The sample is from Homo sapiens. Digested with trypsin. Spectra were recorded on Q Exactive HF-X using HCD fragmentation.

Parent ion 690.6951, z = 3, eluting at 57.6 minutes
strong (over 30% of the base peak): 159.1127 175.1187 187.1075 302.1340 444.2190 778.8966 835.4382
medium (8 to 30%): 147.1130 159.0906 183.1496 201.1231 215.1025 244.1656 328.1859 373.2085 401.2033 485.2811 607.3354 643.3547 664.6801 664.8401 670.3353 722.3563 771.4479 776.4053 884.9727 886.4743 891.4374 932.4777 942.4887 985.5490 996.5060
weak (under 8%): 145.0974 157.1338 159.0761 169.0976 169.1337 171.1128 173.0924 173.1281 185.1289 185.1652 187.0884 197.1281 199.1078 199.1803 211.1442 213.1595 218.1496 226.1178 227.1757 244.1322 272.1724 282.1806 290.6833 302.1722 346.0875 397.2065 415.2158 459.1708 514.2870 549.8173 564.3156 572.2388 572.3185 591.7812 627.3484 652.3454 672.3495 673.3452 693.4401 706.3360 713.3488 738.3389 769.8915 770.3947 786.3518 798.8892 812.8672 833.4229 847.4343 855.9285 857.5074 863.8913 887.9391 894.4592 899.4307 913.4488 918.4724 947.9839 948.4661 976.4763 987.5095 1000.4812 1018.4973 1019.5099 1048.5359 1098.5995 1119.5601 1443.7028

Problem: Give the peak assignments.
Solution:
175.12 y(1)
444.22 y(4)
572.32 y(5)
643.35 y(6)
771.45 y(7)
886.47 y(8)
985.55 y(9)
549.82 y(10)^2
607.34 y(11)^2
664.84 y(12)^2
1443.70 y(13)
722.36 y(13)^2
778.90 y(14)^2
835.44 y(15)^2
884.97 y(16)^2
942.49 y(17)^2
187.11 b(2)
302.13 b(3)
401.20 b(4)
514.29 b(5)
713.35 y(13)-H2O^2
769.89 y(14)-H2O^2
770.39 y(14)-NH3^2
169.10 b(2)-H2O
159.11 a(2)
373.21 a(4)
185.17 VI-CO internal
199.18 IL-CO internal
213.16 VI internal
215.10 VD internal
227.18 IL internal
328.19 DVI internal
346.09 DDD internal
459.17 LDDD internal

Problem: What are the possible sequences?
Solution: SVDVILDDDLVDKAKPGDR (secure)

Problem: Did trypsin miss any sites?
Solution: Missed cleavages: 1; C-terminal to K13.